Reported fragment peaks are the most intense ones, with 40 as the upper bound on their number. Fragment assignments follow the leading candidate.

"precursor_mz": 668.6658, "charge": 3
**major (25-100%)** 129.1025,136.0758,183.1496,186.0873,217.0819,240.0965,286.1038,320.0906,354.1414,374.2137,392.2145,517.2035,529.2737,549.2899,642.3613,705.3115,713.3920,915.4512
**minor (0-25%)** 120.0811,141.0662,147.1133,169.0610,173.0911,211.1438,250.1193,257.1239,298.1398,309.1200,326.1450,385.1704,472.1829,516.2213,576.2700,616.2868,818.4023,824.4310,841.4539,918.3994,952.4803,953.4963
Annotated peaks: {"147.1133": "y(1)+", "392.2145": "y(4)+", "529.2737": "y(5)+", "642.3613": "y(6)+", "713.3920": "y(7)+", "841.4539": "y(8)+", "186.0873": "b(2)+", "257.1239": "b(3)+", "129.1025": "y(1)-H2O+", "824.4310": "y(8)-NH3+", "952.4803": "y(9)-NH3+", "169.0610": "b(2)-NH3+", "240.0965": "b(3)-NH3+", "354.1414": "b(4)-NH3+", "516.2213": "b(5)-H2O+", "517.2035": "b(5)-NH3+", "918.3994": "b(9)-H2O+", "217.0819": "internal SE", "136.0758": "imm(Y)"}
Hits:
1. QGANYVSESVQQALHGTSK: 90%
Monoisotopic mass: 2002.9708 Da | Bond coverage: 8 of 18 | Protein match: Glucose-repressible gene protein (ALT_7230, A0AAN5YLY5) | Protein positions: 6-24 | Precursor neutral mass: 2002.976 Da | Stretches of unproven order: Q1-G2, N4-Q11, G16-S18

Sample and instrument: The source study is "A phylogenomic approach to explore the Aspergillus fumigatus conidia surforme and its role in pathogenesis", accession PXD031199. Sample details: material: conidial surface peptides (trypsin shaving); medium: potato dextrose agar. Digestion was done with trypsin. Instrument = Q Exactive HF.